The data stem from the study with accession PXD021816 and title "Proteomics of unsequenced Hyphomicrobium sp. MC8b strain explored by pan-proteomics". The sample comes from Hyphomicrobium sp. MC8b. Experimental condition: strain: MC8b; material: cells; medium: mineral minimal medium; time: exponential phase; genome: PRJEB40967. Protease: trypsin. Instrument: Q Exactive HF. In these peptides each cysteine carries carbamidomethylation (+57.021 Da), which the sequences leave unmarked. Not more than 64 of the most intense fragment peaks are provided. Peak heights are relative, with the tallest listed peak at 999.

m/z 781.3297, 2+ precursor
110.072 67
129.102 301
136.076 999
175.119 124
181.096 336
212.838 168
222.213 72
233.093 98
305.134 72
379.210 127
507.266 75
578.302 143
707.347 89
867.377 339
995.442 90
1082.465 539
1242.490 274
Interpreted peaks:
129.10	a2
136.08	immonium Y
175.12	y1
379.21	y3
507.27	y4
578.30	y5
707.35	y6
867.38	y7
995.44	y8
1082.47	y9
1242.49	y10
Rank 1: GVYCSQCEAQGFR
Confidence: very strong
Modifications: only the fixed ones
Monoisotopic mass: 1560.6449 Da
Precursor error: -0.1 ppm
Intensity explained: 79%
Cleavages seen: 9 of 12
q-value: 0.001
Neutral mass: 1560.645 Da
Stretches of unproven order: G1-Y3, G11-F12